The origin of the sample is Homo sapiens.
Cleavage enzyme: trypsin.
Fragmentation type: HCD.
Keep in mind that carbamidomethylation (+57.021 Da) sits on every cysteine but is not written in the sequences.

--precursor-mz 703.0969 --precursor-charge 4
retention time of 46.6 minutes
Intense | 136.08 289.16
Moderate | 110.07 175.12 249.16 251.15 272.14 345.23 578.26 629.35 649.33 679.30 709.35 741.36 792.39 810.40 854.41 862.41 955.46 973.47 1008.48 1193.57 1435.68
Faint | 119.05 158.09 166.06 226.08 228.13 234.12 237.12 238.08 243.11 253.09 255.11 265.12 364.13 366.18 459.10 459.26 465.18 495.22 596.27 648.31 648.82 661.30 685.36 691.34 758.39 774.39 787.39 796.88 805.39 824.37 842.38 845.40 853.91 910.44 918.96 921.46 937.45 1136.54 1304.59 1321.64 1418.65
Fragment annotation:
- y(1), 175.12
- y(2), 289.16
- y(5), 648.31
- y(7)++, 459.26
- y(10)++, 648.82
- y(12)++, 741.36
- y(13)++, 805.39
- y(14)++, 862.41
- y(15)++, 918.96
- b(2), 251.15
- b(3), 366.18
- b(4), 495.22
- b(5), 596.27
- b(6), 709.35
- b(7), 810.40
- b(8), 973.47
- y(1)-NH3, 158.09
- y(2)-NH3, 272.14
- y(6)-NH3, 787.39
- y(13)-NH3++, 796.88
- y(14)-NH3++, 853.91
- y(15)-NH3++, 910.44
- b(5)-H2O, 578.26
- b(6)-H2O, 691.34
- b(7)-H2O, 792.39
- b(8)-H2O, 955.46
- int. LN, 228.13
- int. TY-CO, 237.12
- int. NQ, 243.11
- int. HD, 253.09
- int. TY, 265.12
- Imm-H, 110.07
- Imm-Y, 136.08
- y(10)++ isotope, 649.33
- y(14)-NH3++ isotope, 854.41
Top candidate: LHDETLTYLNQGQSYEIRMLDNR
Est. probability: 0.99
Formula: C120H189N35O41S
Precursor error: +3.0 ppm